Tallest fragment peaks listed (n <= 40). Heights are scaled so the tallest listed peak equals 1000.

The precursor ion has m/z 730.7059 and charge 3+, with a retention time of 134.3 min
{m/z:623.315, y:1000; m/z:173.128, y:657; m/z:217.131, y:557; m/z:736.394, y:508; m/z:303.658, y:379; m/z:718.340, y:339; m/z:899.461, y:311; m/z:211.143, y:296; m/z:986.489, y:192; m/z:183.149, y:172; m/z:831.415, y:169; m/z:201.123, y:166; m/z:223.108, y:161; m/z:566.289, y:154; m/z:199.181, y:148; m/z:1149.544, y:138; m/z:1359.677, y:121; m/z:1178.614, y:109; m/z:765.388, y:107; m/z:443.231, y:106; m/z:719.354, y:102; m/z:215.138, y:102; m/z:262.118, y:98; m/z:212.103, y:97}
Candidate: AAADFLEIPLYSYLGGFNTK
Estimated probability: 0.90
Next best: none in contention
Monoisotopic mass: 2189.1045 Da
Precursor mass error: -3.9 ppm
Share of listed intensity explained: 58%
Bond coverage: 8 of 19
From protein: Enolase (eno, Q8DTS9)
Position in protein: 121-140
Stretches of unproven order: A1-E7, P9-L10, G16-K20
Fragment ions: int(IP-28) 183.149; int(IP) 211.143; int(FN) 262.118; y5 566.289; y6 623.315; b7 718.340; y7-17 719.354; y7 736.394; b8 831.415; y8 899.461; y9 986.489; y10 1149.544; y12 1359.677

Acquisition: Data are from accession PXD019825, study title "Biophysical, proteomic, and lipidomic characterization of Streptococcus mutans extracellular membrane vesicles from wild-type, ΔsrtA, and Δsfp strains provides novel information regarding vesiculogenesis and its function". Species of origin: Streptococcus mutans serotype C. Peptides were generated by digestion with trypsin. What were the spectra measured on? Q Exactive HF.